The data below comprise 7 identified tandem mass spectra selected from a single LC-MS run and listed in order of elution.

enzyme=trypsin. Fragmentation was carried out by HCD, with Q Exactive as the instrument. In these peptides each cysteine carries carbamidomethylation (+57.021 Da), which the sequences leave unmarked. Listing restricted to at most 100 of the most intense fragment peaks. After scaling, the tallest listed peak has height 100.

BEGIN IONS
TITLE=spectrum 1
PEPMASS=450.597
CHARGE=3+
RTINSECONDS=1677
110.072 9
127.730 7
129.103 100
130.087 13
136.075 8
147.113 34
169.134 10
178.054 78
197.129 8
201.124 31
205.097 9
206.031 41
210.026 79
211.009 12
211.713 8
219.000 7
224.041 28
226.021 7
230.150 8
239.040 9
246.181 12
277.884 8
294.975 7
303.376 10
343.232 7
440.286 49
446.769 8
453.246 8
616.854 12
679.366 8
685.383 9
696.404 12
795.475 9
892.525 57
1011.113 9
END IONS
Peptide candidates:
1. VETKPVQQPPVK (0.98)
Peak annotations: 129.103 is y1-H2O, 130.087 is y1-NH3, 147.113 is y1, 201.124 is a2, 246.181 is y2, 343.232 is y3, 440.286 is y4, 446.769 is y8^2, 453.246 is internal-PVQQ, 616.854 is y11-H2O^2, 696.404 is y6, 795.475 is y7, 892.525 is y8

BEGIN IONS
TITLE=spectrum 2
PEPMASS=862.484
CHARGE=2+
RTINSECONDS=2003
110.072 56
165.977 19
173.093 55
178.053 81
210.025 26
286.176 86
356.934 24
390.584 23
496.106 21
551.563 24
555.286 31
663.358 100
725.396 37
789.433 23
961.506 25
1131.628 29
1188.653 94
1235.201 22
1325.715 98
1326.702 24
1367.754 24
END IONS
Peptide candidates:
1. TALIHGGLVHGLHEAAK (0.99)
Peak annotations: 110.072 is immonium H, 173.093 is b2, 286.176 is b3, 555.286 is y5, 663.358 is y13^2, 725.396 is y7, 789.433 is b16^2, 1131.628 is y11, 1188.653 is y12, 1325.715 is y13

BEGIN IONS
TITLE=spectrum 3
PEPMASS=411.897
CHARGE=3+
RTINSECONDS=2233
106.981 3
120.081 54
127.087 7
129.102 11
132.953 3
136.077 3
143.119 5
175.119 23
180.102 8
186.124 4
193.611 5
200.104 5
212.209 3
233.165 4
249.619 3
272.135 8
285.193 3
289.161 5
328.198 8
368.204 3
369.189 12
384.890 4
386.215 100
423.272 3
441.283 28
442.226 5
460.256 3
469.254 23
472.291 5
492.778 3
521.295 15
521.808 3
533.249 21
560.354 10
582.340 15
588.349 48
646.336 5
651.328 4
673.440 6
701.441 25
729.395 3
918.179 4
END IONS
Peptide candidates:
1. KGAALFLM(+15.99)PNR (0.99)
Peak annotations: 120.081 is b3-H2O^2, 175.119 is y1, 186.124 is b2, 193.611 is y3^2, 200.104 is internal-GAA, 272.135 is y2-NH3, 289.161 is y2, 328.198 is b4, 368.204 is y3-H2O, 369.189 is y3-NH3, 386.215 is y3, 423.272 is b5-H2O, 441.283 is b5, 469.254 is y4-CH4SO, 533.249 is y4, 560.354 is a6, 582.340 is y5-CH4SO, 588.349 is b6, 646.336 is y5, 673.440 is a7, 701.441 is b7

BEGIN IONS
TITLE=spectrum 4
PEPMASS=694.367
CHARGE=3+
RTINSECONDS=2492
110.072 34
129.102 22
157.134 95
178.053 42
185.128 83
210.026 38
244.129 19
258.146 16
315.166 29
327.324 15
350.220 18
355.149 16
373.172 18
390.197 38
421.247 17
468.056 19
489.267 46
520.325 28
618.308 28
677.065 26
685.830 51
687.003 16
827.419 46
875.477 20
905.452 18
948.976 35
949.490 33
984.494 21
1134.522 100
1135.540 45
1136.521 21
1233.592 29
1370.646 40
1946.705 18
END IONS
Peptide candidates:
1. LASGVAVLHVGGSSEVEVNEK (0.90)
Peak annotations: 110.072 is immonium H, 129.102 is y1-H2O, 157.134 is a2, 185.128 is b2, 244.129 is internal-SGV, 258.146 is y2-H2O, 315.166 is internal-ASGV, 350.220 is internal-VLH, 373.172 is y3-NH3, 390.197 is y3, 489.267 is y4, 618.308 is y5, 685.830 is y13^2, 827.419 is y16^2, 948.976 is y19^2, 984.494 is y20^2, 1134.522 is y11, 1233.592 is y12, 1370.646 is y13

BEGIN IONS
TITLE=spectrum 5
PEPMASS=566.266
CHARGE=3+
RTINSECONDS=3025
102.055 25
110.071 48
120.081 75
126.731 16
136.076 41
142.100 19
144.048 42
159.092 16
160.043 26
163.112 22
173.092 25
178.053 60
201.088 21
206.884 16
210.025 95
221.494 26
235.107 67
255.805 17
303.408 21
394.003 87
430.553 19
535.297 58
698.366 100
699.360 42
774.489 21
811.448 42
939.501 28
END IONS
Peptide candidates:
1. AEGGGEAGEGALYNVFR (0.90)
Peak annotations: 102.055 is immonium E, 120.081 is immonium F, 136.076 is immonium Y, 173.092 is a2, 201.088 is b2, 535.297 is y4, 698.366 is y5, 811.448 is y6, 939.501 is y8

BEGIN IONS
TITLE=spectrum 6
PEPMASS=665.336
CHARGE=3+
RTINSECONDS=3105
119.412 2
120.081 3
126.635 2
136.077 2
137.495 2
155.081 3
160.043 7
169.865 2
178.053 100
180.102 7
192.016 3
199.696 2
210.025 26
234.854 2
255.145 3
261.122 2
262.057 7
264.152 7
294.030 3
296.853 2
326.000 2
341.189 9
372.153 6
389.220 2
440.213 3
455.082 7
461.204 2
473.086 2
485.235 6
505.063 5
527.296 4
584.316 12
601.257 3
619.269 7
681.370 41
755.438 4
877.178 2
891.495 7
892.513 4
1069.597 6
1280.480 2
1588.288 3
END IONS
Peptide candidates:
1. ADANIPTAFSDPLPGPSAPR (0.90)
Peak annotations: 120.081 is immonium F, 255.145 is y2-NH3, 264.152 is y5^2, 341.189 is y7^2, 372.153 is b4, 389.220 is y8-NH3^2, 485.235 is b5, 527.296 is y5, 584.316 is y6, 619.269 is internal-PTAFSD, 681.370 is y7

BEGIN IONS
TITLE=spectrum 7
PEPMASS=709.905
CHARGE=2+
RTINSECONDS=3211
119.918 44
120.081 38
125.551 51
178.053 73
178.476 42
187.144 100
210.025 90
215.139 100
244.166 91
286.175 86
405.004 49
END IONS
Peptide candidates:
1. TLAFAGLYQPIPK (0.90)
Peak annotations: 120.081 is immonium F, 187.144 is a2, 215.139 is b2, 244.166 is y2, 286.175 is b3